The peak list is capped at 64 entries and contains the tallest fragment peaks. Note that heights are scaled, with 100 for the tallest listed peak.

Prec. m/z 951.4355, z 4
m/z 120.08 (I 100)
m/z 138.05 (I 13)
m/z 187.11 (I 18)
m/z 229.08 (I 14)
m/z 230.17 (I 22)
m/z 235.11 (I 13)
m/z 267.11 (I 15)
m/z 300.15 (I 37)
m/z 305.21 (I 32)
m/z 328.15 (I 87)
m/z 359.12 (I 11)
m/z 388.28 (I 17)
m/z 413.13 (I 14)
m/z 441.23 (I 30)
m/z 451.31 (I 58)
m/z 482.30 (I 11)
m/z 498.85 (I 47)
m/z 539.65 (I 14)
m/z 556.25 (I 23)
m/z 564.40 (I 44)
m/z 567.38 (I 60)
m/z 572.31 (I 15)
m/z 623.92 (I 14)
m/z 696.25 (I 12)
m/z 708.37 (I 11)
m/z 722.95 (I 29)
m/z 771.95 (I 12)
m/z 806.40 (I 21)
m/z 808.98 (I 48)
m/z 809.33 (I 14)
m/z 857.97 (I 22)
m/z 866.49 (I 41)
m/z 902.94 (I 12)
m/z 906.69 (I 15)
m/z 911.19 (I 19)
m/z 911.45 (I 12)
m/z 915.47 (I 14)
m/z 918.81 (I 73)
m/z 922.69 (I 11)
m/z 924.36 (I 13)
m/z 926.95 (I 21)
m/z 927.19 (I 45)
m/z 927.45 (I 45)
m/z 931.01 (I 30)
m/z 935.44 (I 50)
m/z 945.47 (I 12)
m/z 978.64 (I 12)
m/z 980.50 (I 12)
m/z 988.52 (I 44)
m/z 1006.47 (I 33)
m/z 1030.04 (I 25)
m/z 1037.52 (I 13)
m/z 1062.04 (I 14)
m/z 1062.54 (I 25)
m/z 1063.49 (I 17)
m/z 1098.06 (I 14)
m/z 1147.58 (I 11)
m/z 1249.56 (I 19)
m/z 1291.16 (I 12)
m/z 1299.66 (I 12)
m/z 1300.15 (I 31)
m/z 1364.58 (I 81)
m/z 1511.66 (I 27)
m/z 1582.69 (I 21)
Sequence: (ac)-ADVLDLHEAGGEDFAM(ox)DEDGDES(ph)IHK(tmtpro)LK(tmtpro) (near certain, 99%)
PTMs: acetylation on the N-terminus, oxidation on M16, phosphorylation on S23, a TMTpro tag on K26 and a TMTpro tag on K28; Molecular formula: C147[13C]14H251N36[15N]4O61PS; Precursor mass error: -11.8 ppm; Share of listed intensity explained: 73%; Cleavages seen: 21 of 27; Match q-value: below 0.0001; Stretches of unproven order: A1-D2, L6-H7, G11-E12, D17-E18, G20-D21, E22-S23
Peak identities: [(451.31, "y1 +K(tmtpro)"), (564.40, "y2 +L"), (498.85, "y3(2+) +K(tmtpro)"), (567.38, "y4(2+) +H"), (623.92, "y5(2+) +I"), (771.95, "y7(2+) +ES(ph)"), (857.97, "y9(2+) +GD"), (572.31, "y9(3+)"), (915.47, "y10(2+) +D"), (1037.52, "y12(2+) +DE"), (229.08, "b2 +(ac)-AD"), (328.15, "b3 +V"), (441.23, "b4 +L"), (556.25, "b5 +D"), (806.40, "b7 +LH"), (935.44, "b8 +E"), (1006.47, "b9 +A"), (1063.49, "b10 +G"), (1249.56, "b12 +GE"), (1364.58, "b13 +D"), (1511.66, "b14 +F"), (1582.69, "b15 +A"), (722.95, "y7-H3PO4(2+)"), (808.98, "y9-H3PO4(2+)"), (866.49, "y10-H3PO4(2+)"), (931.01, "y11-H3PO4(2+)"), (988.52, "y12-H3PO4(2+)"), (1062.04, "y13-H3PO4(2+)"), (300.15, "a3"), (926.95, "precursor-H3PO4(4+)"), (267.11, "internal HE"), (359.12, "internal GGED"), (120.08, "Imm-F"), (305.21, "tag ion"), (927.19, "precursor-H3PO4(4+) isotope"), (927.45, "precursor-H3PO4(4+) 2nd isotope"), (1062.54, "y13-H3PO4(2+) isotope")]

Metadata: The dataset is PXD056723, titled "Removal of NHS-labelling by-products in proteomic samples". Species listed for the study: Homo sapiens and Bos taurus. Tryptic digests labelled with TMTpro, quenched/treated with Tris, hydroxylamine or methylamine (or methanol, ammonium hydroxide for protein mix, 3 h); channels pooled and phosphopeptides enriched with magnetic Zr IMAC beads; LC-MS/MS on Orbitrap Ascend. The sample: strain: Expi293; material: cell line tryptic peptides; treatment: pooled quench conditions; extract: phosphopeptide enriched (Zr IMAC); pooled channels: Tris, hydroxylamine, methylamine quench. Cleavage enzyme: trypsin. Peptides were fragmented with HCD and the spectra were recorded on Orbitrap Ascend.